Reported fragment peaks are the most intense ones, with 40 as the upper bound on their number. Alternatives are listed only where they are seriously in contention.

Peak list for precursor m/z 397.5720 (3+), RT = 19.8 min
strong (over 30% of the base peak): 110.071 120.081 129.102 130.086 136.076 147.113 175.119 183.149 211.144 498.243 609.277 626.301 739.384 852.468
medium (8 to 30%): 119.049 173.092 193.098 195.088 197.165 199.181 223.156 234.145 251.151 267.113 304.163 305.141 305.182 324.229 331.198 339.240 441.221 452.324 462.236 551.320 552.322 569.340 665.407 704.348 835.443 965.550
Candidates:
1. KPILLQGHER [99%]
Formula: C53H91N17O14
Error: +0.9 ppm
Intensity explained: 40%
Backbone bonds with an ion: 8 of 9
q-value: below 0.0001
Neutral mass: 1189.694 Da
Ion assignments: 110.071 (imm. H), 175.119 (y1), 304.163 (y2), 305.141 (y5-17(2+)), 324.229 (internal PIL), 339.240 (b3), 441.221 (y3), 452.324 (b4), 498.243 (y4), 609.277 (y5-17), 626.301 (y5), 739.384 (y6), 835.443 (y7-17), 852.468 (y7), 965.550 (y8)

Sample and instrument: Material from Homo sapiens was analysed. Proteolytic enzyme: trypsin. Instrument: Orbitrap Fusion Lumos; fragmentation: HCD.